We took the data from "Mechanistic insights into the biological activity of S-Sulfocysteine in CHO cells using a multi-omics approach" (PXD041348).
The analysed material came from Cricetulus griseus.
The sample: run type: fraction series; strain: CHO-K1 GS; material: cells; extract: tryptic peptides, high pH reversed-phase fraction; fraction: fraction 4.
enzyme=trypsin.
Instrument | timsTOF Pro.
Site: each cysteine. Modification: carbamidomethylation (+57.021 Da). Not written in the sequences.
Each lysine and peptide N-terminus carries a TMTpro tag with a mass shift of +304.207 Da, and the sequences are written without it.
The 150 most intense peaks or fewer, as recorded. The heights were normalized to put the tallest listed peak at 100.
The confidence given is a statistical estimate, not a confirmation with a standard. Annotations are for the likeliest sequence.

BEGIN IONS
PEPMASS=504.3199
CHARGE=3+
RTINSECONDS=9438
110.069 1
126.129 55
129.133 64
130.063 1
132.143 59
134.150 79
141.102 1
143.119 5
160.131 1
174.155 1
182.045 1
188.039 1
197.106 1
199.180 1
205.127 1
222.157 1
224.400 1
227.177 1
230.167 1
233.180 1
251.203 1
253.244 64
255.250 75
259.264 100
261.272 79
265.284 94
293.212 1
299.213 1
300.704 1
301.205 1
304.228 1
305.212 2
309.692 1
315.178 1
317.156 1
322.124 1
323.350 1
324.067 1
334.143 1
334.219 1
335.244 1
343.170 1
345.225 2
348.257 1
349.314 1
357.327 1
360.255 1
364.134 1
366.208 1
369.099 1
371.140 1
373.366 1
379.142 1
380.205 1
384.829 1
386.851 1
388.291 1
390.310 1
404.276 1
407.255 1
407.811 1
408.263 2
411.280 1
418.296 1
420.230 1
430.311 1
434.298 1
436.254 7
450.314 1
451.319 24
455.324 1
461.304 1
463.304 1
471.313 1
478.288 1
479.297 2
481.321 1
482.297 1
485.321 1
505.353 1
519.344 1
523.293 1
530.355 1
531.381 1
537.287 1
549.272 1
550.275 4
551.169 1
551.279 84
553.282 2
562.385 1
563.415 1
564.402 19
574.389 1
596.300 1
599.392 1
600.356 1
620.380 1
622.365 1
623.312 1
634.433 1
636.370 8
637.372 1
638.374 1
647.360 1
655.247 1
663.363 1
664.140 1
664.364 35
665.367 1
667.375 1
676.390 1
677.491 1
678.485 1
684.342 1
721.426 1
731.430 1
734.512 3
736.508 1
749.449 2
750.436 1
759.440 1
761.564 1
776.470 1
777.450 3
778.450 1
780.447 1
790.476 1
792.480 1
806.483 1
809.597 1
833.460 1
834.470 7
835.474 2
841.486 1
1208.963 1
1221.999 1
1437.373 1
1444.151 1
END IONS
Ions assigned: 451.319 y1 +K, 564.402 y2 +L, 677.491 y3 +L, 734.512 y4 +G, 436.254 b1 +M, 551.279 b2 +D, 664.364 b3 +L, 777.450 b4 +I, 834.470 b5 +G, 759.440 b4-H2O, 408.263 a1, 636.370 a3, 749.449 a4, 305.212 tag ion, 126.129 tag reporter, 129.133 tag reporter, 132.143 tag reporter, 134.150 tag reporter, 637.372 a3 M+1, 638.374 a3 M+2, 665.367 b3 M+1, 778.450 b4 M+1, 835.474 b5 M+1
Sequence: MDLIGLLK
Certainty: high
Modifications: only the fixed ones
Elemental formula: C57[13C]14H125N11[15N]4O17S
Monoisotopic mass: 1509.9450 Da
Mass error: -4.7 ppm
Matched intensity: 49%
Cleavages seen: 7 of 7
Protein: 1-acyl-sn-glycerol-3-phosphate acyltransferase delta (Agpat4, G3HGQ9)
Protein positions: 1-8
Organism: Cricetulus griseus
Residues whose order the peaks leave open: none